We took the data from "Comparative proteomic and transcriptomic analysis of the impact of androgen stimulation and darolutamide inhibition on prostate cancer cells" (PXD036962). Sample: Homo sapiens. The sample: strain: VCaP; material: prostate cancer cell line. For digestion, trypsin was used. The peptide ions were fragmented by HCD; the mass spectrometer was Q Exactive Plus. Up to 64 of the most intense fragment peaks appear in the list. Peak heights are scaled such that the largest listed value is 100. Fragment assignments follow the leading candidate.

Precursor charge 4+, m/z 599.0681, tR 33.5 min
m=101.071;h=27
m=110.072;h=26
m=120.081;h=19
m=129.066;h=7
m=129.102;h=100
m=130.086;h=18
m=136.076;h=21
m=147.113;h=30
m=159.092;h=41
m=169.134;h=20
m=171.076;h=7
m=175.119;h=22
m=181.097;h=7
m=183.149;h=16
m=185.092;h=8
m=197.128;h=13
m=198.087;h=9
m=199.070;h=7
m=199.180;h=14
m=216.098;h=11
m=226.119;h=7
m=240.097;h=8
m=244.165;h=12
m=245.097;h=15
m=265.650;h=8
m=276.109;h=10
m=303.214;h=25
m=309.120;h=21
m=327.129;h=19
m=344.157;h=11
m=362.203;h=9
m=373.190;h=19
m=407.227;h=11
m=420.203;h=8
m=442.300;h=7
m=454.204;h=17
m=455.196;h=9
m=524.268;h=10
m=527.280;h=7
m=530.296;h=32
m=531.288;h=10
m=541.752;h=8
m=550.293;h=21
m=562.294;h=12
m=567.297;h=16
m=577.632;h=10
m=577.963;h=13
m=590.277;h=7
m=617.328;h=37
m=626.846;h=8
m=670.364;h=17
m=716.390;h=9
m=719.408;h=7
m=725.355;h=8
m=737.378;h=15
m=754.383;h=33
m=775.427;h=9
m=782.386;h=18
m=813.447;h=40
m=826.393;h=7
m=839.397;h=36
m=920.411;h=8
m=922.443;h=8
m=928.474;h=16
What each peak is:
147.113,y1 +K
362.203,y3 +SQ
530.296,y5 +PA
265.650,y5 2+
617.328,y6 +S
716.390,y7 +V
813.447,y8 +P
407.227,y8 2+
928.474,y9 +D
626.846,y12 2+ +PVK
670.364,y13 2+ +S
775.427,y15 2+ +PI
216.098,b2 +QS
344.157,b3 +Q
129.102,y1-H2O
130.086,y1-NH3
198.087,b2-H2O
199.070,b2-NH3
327.129,b3-NH3
454.204,b4-H2O
826.393,b7-H2O
101.071,a1
373.190,int(PM[+15.9949]K)
Sequence: QSQQPM[+15.9949]KPISPVKDPVSPASQK (prob. 0.99)
Formula: C103H173N29O34S; Precursor mass error: +0.5 ppm; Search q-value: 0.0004; Species: Homo sapiens; Precursor neutral mass: 2392.243 Da; Residues the ladder does not order: Q1-S2, Q4-K7, P8-I9, P11-K13, P18-A19, S20-Q21